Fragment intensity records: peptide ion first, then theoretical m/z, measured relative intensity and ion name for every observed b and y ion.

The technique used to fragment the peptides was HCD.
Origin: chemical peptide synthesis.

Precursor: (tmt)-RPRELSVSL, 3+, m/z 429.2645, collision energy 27
132.102 65 y1
193.639 4 b1 2+
219.134 81 y2
318.202 2 y3
320.216 10 b3 2+
384.738 10 b4 2+
441.280 5 b5 2+
484.796 42 b6 2+
534.330 100 b7 2+
577.846 88 b8 2+

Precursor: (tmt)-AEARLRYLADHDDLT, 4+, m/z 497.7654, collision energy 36
120.066 19 y1
233.150 4 y2
301.207 8 b1
309.529 2 b6 3+
329.198 3 b4 2+
430.250 37 b2
463.600 100 b10 3+
509.286 24 b11 3+
547.628 33 b12 3+
585.971 90 b13 3+
623.665 1 b14 3+
637.383 3 b9 2+
694.896 23 b10 2+

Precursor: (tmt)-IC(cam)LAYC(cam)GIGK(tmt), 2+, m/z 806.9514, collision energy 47
343.254 73 b1
376.276 20 y1
433.297 41 y2
503.285 100 b2
546.381 7 y3
603.403 12 y4
616.369 39 b3
687.406 33 b4
763.433 8 y5
850.469 8 b5
926.497 4 y6
997.534 2 y7
1010.500 3 b6
1067.521 1 b7

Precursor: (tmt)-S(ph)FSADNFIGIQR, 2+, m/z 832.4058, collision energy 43
175.119 100 y1
303.178 19 y2
397.169 14 b1
416.262 6 y3
473.283 24 y4
586.367 12 y5
631.269 5 b3
733.436 14 y6
817.333 7 b5
847.478 63 y7
931.376 5 b6
962.505 7 y8
1033.542 4 y9
1120.575 6 y10
1267.643 4 y11
1361.634 3 b10

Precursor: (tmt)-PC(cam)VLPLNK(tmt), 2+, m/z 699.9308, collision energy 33
376.276 13 y1
487.254 15 b2
490.319 11 y2
586.322 39 b3
603.403 2 y3
699.406 100 b4
796.459 2 b5
813.540 21 y5
909.543 5 b6
912.608 4 y6
1023.586 4 b7
1072.639 2 y7

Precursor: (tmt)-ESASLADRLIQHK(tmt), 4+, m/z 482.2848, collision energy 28
257.171 61 y2 2+
341.892 23 y6 3+
359.213 5 b1
376.276 64 y1
441.608 22 y9 3+
446.245 7 b2
470.619 21 y10 3+
513.335 63 y2
517.282 31 b3
517.621 25 b12 3+
530.285 12 b8 2+
569.848 37 y7 2+
586.827 36 b9 2+
604.314 65 b4
605.367 93 y8 2+
643.369 84 b10 2+
661.909 24 y9 2+
705.425 12 y10 2+
707.399 100 b11 2+
717.398 17 b5

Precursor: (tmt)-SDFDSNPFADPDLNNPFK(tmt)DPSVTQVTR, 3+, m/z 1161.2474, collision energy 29
175.119 5 y1
276.167 1 y2
317.202 3 b1
375.235 1 y3
432.229 14 b2
579.298 3 b3
604.341 3 y5
680.393 2 y10 2+
694.325 27 b4
703.410 1 y6
781.357 6 b5
802.454 16 y12 2+
859.475 7 y13 2+
887.495 100 y8
895.399 30 b6
916.497 4 y14 2+
973.039 24 y15 2+
992.452 2 b7
1002.521 7 y9
1030.552 1 y16 2+
1079.079 91 y17 2+
1139.521 7 b8
1172.111 2 y19 2+
1210.558 10 b9
1240.610 3 b18 2+
1294.171 8 y21 2+
1298.124 36 b19 2+
1325.585 75 b10
1351.193 1 y22 2+
1359.779 3 y10
1394.709 8 y23 2+
1439.700 1 b22 2+
1506.848 1 y11
1525.756 3 y25 2+
1537.664 7 b12
1603.901 5 y12
1654.312 1 b26 2+
1717.943 1 y13
1764.791 1 b14
1878.834 1 b15

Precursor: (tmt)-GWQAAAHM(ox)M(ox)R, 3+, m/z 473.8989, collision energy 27
303.628 67 y4 2+
473.271 67 b2
476.254 33 b7 2+
601.330 100 b3
606.249 67 y4
672.367 100 b4
677.286 33 y5
743.404 67 b5
814.441 33 b6

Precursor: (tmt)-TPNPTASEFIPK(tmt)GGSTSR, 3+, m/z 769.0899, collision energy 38
175.119 19 y1
262.151 3 y2
331.218 100 b1
363.199 3 y3
507.252 5 y5
509.796 62 y8 2+
542.314 43 b3
564.274 11 y6
566.338 14 y9 2+
639.872 16 y10 2+
704.393 3 y11 2+
740.414 8 b5
747.909 8 y12 2+
783.428 8 y13 2+
811.451 8 b6
833.952 3 y14 2+
882.478 38 y15 2+
898.483 5 b7
939.500 5 y16 2+
988.026 38 y17 2+
1018.584 57 y8
1027.526 16 b8
1066.075 5 b17 2+
1131.668 5 y9
1174.594 11 b9
1278.737 5 y10
1287.678 5 b10

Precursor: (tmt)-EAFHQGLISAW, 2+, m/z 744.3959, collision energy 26
205.097 6 y1
276.134 3 y2
359.213 2 b1
363.166 3 y3
421.722 12 b5 2+
430.250 1 b2
450.232 41 b6 2+
476.250 3 y4
506.774 100 b7 2+
563.316 73 b8 2+
577.318 7 b3
606.832 44 b9 2+
642.351 33 b10 2+
714.377 21 b4
774.414 3 y7
842.436 11 b5
899.457 4 b6
911.473 2 y8
1012.541 10 b7
1125.625 6 b8
1283.695 2 b10

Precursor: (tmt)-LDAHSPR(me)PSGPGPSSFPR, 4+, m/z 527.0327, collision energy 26
175.119 2 y1
272.172 9 y2
333.692 60 b4 2+
340.864 2 b7 3+
343.254 1 b1
345.682 70 y6 2+
377.208 63 b5 2+
419.240 12 y3
421.233 8 b10 3+
422.719 12 y8 2+
451.230 1 y9 2+
453.584 2 b11 3+
458.281 79 b2
472.591 46 b12 3+
480.585 1 y14 3+
504.942 6 b13 3+
506.272 34 y4
510.793 2 b7 2+
526.271 11 y15 3+
529.318 38 b3
533.953 15 b14 3+
543.272 99 y11 2+
549.950 84 y16 3+
562.964 2 b15 3+
593.304 38 y5
602.835 2 b9 2+
631.346 62 b10 2+
666.377 4 b4
676.857 66 y13 2+
690.357 20 y6
708.383 100 b12 2+
720.373 61 y14 2+
747.378 21 y7
800.426 1 b14 2+
843.942 1 b15 2+
844.431 1 y8

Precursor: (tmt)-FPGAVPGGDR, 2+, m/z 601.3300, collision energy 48
175.119 100 y1
290.146 5 y2
347.167 4 y3
377.239 67 b1
404.189 6 y4
474.291 3 b2
501.242 57 y5
531.313 29 b3
600.310 7 y6
602.350 40 b4
671.347 4 y7
701.418 5 b5
728.369 9 y8
825.421 37 y9

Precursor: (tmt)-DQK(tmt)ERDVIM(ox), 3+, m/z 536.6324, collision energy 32
166.053 100 y1
279.137 14 y2
345.197 100 b1
415.760 29 b3 2+
480.282 43 b4 2+
615.846 43 b6 2+
632.350 43 y8 2+
665.380 43 b7 2+
721.922 29 b8 2+

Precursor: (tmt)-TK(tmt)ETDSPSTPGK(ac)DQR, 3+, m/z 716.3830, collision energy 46
175.119 21 y1
303.178 100 y2
331.218 6 b1
344.742 3 b2 2+
371.696 3 y6 2+
409.263 8 b3 2+
418.204 3 y3
459.787 4 b4 2+
517.300 50 b5 2+
560.816 10 b6 2+
588.310 1 y4
609.343 3 b7 2+
645.331 6 y5
652.859 4 b8 2+
688.476 1 b2
703.382 2 b9 2+
742.384 18 y6
817.518 2 b3
843.432 2 y7
930.464 3 y8
1027.517 5 y9
1033.593 7 b5
1114.549 8 y10
1120.625 2 b6